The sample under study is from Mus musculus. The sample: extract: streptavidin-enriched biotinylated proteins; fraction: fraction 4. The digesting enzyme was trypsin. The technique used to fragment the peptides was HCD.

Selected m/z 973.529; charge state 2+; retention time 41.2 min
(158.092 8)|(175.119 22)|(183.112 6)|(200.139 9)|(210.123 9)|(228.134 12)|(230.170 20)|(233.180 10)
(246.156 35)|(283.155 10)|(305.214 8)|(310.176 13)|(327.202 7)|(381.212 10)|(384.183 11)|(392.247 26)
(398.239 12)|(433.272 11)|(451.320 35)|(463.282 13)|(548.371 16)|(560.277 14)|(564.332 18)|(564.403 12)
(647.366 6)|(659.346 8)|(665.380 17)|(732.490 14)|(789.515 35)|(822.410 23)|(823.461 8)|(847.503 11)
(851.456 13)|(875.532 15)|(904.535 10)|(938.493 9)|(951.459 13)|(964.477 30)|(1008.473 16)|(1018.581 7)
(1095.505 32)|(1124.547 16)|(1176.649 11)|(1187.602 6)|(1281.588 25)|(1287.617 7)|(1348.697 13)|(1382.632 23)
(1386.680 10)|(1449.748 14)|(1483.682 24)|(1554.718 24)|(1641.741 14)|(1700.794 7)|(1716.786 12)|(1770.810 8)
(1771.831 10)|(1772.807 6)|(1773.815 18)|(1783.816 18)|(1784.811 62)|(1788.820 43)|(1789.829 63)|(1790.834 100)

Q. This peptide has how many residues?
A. A total of 17 residues.

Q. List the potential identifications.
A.
* QVVAVTGDGTNDGPALK[TMTpro]: very strong, 99%

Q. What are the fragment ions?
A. 200.139 -> a2; 210.123 -> b2-18; 228.134 -> b2; 305.214 -> tag ion; 310.176 -> b3-17; 327.202 -> b3; 381.212 -> b4-17; 398.239 -> b4; 451.320 -> y1; 564.403 -> y2; 732.490 -> y4; 789.515 -> y5; 851.456 -> y15-17^2; 904.535 -> y6; 1018.581 -> y7; 1176.649 -> y9; 1348.697 -> y11; 1449.748 -> y12

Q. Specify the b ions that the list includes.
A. b2, b3 and b4.

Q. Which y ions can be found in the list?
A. y1, y2, y4, y5, y6, y7, y9, y11 and y12.

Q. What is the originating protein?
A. Plasma membrane calcium-transporting ATPase 2 (Atp2b2, Q9R0K7), residues 768 to 784; the same sequence is also encoded elsewhere (other genes: 3).

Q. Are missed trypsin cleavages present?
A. Zero missed sites.